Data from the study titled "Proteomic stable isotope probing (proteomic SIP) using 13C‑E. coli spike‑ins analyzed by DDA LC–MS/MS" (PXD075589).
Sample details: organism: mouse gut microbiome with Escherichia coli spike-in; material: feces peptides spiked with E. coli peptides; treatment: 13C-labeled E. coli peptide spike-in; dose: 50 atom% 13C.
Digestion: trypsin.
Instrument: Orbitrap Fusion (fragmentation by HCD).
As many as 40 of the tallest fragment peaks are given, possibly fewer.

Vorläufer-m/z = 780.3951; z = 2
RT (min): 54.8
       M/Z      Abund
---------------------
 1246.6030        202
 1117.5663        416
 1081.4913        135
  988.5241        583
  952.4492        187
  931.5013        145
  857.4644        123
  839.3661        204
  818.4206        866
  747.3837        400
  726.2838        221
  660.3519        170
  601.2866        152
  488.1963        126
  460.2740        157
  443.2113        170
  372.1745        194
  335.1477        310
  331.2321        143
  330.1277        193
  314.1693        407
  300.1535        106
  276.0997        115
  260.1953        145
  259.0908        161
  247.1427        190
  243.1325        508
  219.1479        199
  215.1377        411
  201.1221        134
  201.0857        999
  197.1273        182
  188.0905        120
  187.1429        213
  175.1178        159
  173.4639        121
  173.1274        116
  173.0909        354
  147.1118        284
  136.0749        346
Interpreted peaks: 147.1118 y1, 260.1953 y2, 331.2321 y3, 460.2740 y4, 660.3519 y6, 747.3837 y7, 818.4206 y8, 931.5013 y9, 988.5241 y10, 1117.5663 y11, 1246.6030 y12, 201.0857 b2, 314.1693 b3, 443.2113 b4, 173.0909 a2, 215.1377 int(EL-CO), 243.1325 int(EL), 259.0908 int(EE), 300.1535 int(EGI), 330.1277 int(AEE), 372.1745 int(ELE)
ID: AELEEGIASAEEAIK (confidence 0.99)
Mods: none; Formula: C66H110N16O27; Precursor mass error: +1.9 ppm; Intensity explained: 68%; Backbone bonds with an ion: 12 of 14; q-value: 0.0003; Measured neutral mass: 1558.776 Da